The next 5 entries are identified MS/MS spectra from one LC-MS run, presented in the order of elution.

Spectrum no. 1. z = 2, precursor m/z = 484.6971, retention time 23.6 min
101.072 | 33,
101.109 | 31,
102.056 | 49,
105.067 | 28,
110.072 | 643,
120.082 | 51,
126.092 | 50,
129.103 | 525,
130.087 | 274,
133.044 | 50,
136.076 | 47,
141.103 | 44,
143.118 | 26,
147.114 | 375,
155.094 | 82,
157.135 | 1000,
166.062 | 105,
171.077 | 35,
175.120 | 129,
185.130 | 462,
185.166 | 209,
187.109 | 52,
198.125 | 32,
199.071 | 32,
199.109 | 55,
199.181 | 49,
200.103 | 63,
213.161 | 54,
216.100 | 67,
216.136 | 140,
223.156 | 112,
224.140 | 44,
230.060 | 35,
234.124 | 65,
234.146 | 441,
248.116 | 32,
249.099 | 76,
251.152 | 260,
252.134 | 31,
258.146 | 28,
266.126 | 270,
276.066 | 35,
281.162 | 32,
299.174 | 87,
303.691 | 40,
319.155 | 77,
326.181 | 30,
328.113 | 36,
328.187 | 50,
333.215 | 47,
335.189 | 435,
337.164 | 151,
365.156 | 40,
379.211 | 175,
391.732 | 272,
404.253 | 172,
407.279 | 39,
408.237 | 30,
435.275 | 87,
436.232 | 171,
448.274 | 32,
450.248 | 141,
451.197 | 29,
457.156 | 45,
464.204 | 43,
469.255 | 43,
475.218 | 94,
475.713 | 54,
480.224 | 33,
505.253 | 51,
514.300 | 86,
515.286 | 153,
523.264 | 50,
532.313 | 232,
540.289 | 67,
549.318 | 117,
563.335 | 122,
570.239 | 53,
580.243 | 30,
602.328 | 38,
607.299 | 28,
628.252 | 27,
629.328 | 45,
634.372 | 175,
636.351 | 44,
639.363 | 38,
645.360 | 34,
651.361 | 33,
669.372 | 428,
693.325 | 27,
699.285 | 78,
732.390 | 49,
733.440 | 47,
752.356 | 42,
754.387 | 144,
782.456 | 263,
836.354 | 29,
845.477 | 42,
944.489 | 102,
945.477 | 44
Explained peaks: y1+ = 175.120, y3+ = 451.197, y4+ = 580.243, y5+ = 693.325, b2+ = 276.066, y5-CH4SO+ = 629.328, a1+ = 133.044, imm(E) = 102.056
Call: C[+57.0215]DLEM[+15.9949]ER 90%
Probable co-eluting peptide: AIIHQAVSK, 2+, precursor 483.79. Ions: y1+ = 147.114, b2+ = 185.130, y2+ = 234.146, y3+ = 333.215, y4+ = 404.253, b4+ = 435.275, y5+ = 532.313, b5+ = 563.335, b6+ = 634.372, y6+ = 669.372, b7+ = 733.440, y7+ = 782.456

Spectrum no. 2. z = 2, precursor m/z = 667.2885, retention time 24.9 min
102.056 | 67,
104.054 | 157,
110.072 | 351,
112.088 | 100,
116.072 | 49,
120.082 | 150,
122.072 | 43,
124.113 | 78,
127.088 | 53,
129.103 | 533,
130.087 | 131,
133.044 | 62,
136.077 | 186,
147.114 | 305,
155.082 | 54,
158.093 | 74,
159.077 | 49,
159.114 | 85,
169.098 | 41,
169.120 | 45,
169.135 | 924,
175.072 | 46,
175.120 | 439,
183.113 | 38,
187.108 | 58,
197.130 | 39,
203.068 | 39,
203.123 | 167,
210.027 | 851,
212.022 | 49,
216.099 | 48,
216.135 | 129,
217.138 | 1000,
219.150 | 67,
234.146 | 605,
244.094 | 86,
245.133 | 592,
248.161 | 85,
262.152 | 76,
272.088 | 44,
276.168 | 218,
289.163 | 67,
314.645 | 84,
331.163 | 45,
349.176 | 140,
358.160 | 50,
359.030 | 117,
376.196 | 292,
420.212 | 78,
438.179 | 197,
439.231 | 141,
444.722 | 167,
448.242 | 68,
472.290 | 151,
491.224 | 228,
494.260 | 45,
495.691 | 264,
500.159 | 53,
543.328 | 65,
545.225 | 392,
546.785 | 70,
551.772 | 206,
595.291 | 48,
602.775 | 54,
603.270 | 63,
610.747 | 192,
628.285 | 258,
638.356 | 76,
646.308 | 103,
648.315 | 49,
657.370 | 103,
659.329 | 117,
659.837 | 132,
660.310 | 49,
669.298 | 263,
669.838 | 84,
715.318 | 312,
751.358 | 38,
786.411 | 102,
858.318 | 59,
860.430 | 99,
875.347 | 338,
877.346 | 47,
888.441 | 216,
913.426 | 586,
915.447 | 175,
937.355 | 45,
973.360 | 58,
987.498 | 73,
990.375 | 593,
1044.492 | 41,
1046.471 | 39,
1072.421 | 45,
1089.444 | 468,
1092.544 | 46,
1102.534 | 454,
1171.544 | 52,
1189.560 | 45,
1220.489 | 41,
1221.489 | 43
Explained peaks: y1+ = 175.120, y2+ = 262.152, y3+ = 376.196, y4+ = 491.224, y5+ = 628.285, y5++ = 314.645, y6+ = 715.318, y6++ = 358.160, y7+ = 875.347, y7++ = 438.179, y8+ = 990.375, y8++ = 495.691, y9+ = 1089.444, y9++ = 545.225, y10+ = 1220.489, y10++ = 610.747, b2+ = 245.133, b9+ = 1072.421, y1-NH3+ = 158.093, y7-NH3+ = 858.318, a2+ = 217.138, internal DC[+57.0215]SH = 500.159, imm(M) = 104.054, imm(H) = 110.072, imm(R-NH3) = 112.088, imm(C(cam)) = 133.044, y10+ 13C = 1221.489
Call: LMVDC[+57.0215]SHDNSR 99%

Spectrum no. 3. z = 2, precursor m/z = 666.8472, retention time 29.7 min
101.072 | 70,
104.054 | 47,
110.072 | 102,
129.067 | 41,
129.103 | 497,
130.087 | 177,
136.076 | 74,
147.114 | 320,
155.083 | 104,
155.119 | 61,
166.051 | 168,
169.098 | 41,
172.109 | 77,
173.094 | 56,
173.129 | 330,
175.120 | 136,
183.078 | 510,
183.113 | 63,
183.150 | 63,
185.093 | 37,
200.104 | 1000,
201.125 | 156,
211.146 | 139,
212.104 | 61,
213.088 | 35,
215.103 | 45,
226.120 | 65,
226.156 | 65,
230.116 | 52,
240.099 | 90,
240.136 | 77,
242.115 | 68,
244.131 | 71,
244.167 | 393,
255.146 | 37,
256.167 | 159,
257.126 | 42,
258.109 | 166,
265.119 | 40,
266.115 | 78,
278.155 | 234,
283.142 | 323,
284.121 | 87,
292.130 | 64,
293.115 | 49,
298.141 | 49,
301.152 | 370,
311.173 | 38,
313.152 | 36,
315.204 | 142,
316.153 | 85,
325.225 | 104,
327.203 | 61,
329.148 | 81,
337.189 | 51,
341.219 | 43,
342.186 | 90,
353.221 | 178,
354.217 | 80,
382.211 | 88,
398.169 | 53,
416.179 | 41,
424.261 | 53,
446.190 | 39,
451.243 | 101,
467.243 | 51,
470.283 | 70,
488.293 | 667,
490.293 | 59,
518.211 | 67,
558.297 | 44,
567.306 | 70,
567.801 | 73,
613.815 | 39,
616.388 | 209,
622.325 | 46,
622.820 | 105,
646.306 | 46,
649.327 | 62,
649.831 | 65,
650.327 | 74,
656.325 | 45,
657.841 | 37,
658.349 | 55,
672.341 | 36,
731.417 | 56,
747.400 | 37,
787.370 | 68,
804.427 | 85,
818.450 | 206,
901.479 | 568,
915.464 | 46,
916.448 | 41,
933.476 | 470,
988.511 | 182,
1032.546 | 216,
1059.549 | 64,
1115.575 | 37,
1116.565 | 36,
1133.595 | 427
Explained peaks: y1+ = 147.114, y2+ = 278.155, y4+ = 488.293, y5+ = 616.388, y6+ = 731.417, y7+ = 818.450, y8+ = 933.476, y8++ = 467.243, y9+ = 1032.546, y10+ = 1133.595, y10++ = 567.306, b2+ = 200.104, b3+ = 301.152, y1-H2O+ = 129.103, y1-NH3+ = 130.087, y4-H2O+ = 470.283, y8-H2O+ = 915.464, y8-NH3+ = 916.448, y10-H2O+ = 1115.575, y10-NH3+ = 1116.565, y10-H2O++ = 558.297, y11-H2O++ = 622.325, y11-NH3++ = 622.820, b2-NH3+ = 183.078, b3-H2O+ = 283.142, b4-H2O+ = 382.211, a2+ = 172.109, precursor-H2O++ = 657.841, internal TV-CO = 173.129, internal TV-H2O = 183.113, internal PL-CO = 183.150, internal TV = 201.125, internal PL = 211.146, internal QT-H2O = 212.104, internal VD = 215.103, internal KP = 226.156, internal QT = 230.116, internal DK = 244.131, internal TVD-H2O = 298.141, internal TVD = 316.153, internal PLM = 342.186, internal DSDK = 446.190, imm(Q) = 101.072, imm(M) = 104.054, precursor-H2O++ 13C = 658.349
Call: AQTVDSDKPLMK 99%

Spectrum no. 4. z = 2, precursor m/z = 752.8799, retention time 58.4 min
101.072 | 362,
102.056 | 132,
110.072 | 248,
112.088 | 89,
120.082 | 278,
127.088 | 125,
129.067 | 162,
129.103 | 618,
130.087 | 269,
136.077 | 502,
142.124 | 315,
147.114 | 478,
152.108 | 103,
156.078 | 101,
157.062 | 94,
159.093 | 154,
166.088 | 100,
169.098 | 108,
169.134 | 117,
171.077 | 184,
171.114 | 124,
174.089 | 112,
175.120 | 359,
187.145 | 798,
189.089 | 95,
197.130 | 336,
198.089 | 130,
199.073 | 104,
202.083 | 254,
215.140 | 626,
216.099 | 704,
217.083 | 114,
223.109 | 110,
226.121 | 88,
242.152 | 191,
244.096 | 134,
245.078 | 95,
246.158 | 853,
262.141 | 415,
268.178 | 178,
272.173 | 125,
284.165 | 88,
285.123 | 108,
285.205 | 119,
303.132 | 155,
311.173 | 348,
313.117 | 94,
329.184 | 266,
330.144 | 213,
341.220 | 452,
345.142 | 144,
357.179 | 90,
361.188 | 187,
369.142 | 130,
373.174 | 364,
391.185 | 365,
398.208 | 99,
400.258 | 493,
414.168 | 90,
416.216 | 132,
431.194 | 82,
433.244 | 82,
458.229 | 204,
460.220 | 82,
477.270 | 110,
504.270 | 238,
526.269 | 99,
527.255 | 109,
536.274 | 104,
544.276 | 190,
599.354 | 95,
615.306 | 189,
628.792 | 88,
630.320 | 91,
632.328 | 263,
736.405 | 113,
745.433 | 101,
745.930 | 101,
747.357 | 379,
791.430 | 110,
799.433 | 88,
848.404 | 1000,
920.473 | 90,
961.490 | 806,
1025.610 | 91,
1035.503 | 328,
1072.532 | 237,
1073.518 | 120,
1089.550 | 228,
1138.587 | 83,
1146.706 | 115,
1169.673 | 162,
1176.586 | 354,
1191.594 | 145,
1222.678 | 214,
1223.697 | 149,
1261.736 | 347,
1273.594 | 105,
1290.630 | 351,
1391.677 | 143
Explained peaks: y1+ = 147.114, y2+ = 262.141, y3+ = 391.185, y4+ = 504.270, y5+ = 632.328, y6+ = 747.357, y7+ = 848.404, y8+ = 961.490, y9+ = 1089.550, y10+ = 1176.586, y11+ = 1290.630, y12+ = 1391.677, b2+ = 215.140, b3+ = 329.184, b4+ = 416.216, b5+ = 544.276, y1-H2O+ = 129.103, y1-NH3+ = 130.087, y3-H2O+ = 373.174, y5-NH3+ = 615.306, y9-NH3+ = 1072.532, y9-H2O++ = 536.274, y11-NH3+ = 1273.594, b2-H2O+ = 197.130, b3-H2O+ = 311.173, b4-H2O+ = 398.208, b5-H2O+ = 526.269, a2+ = 187.145, internal NS-CO = 174.089, internal TD-CO = 189.089, internal TN-H2O = 198.089, internal TD-H2O = 199.073, internal NS = 202.083, internal TN = 216.099, internal TD = 217.083, internal QL = 242.152, internal DQ = 244.096, internal ED = 245.078, internal TNS-H2O = 285.123, internal TNS = 303.132, internal NSQ = 330.144, internal TDQ = 345.142, internal DQI = 357.179, internal TNSQ = 431.194, internal QLTD = 458.229, imm(Q) = 101.072, imm(E) = 102.056
Call: ITNSQLTDQIEDK 99%

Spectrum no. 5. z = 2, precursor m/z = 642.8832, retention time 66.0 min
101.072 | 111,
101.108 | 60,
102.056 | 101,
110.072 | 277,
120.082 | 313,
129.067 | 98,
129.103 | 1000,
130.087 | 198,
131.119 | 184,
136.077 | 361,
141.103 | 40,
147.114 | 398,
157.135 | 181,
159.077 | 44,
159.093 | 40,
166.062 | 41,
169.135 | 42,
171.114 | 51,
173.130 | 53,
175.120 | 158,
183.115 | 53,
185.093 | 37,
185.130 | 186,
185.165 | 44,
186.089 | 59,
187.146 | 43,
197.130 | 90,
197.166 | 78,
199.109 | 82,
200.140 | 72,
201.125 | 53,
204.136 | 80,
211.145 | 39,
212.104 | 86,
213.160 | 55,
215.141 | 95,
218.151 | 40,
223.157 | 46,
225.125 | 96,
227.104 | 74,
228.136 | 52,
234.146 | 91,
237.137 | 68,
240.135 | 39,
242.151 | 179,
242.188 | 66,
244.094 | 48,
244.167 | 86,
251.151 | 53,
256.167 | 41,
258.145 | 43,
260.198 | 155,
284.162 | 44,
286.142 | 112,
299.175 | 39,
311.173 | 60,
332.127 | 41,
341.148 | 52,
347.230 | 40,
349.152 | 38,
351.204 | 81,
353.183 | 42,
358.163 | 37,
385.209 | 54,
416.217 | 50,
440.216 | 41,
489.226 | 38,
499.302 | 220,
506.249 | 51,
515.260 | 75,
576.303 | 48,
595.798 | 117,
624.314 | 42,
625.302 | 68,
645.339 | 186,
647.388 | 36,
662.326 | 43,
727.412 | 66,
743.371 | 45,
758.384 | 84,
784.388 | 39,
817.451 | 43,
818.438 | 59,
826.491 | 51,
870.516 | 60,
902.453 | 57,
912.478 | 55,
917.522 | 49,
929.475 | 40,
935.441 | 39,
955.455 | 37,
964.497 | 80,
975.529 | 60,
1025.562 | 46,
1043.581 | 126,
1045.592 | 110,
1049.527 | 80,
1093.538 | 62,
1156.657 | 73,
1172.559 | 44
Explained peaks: y1+ = 147.114, y2+ = 260.198, y9+ = 1043.581, y10+ = 1156.657, b2+ = 242.188, b6+ = 727.412, b8+ = 912.478, b9+ = 1025.562, y1-H2O+ = 129.103, y1-NH3+ = 130.087, a1+ = 101.108, imm(Q) = 101.072, imm(E) = 102.056
Call: KIDELQANLLK 90%

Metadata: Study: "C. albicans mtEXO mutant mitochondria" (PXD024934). Taxon: Candida albicans. Recorded for this sample: material: isolated mitochondria; extract: FASP trypsin digest. Protease for the digest: trypsin. The fragmentation method was HCD, and the measurements were made on LTQ Orbitrap Elite.